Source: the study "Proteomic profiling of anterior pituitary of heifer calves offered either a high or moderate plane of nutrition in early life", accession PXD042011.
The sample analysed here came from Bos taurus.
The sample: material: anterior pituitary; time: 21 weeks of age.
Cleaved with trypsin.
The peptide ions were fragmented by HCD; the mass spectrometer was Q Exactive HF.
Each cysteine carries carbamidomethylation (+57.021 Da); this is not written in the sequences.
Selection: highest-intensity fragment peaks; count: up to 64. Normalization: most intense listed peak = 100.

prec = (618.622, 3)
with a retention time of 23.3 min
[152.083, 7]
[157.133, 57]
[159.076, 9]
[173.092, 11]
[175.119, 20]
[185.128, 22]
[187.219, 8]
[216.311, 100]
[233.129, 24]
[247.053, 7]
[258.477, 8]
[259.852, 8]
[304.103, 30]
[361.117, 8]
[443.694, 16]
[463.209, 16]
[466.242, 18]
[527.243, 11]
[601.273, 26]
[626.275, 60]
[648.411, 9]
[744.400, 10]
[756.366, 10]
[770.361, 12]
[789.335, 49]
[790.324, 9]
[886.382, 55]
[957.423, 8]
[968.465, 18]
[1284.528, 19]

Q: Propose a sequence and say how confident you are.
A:
1. ALEQKPDDAPYYCQR (99%)

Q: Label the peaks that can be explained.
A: a2 (157.13), y1 (175.12), b2 (185.13), y6 2+ (443.69), y3 (463.21), y4 (626.28), y5 (789.34), y6 (886.38), y7 (957.42), b9 (968.47), y10 (1284.53)

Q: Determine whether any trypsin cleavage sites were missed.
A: Count: 0.

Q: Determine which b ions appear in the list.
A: b2 and b9.

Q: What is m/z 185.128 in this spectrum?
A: m/z 185.128 is b2: the first 2 residues (AL), charge 1+.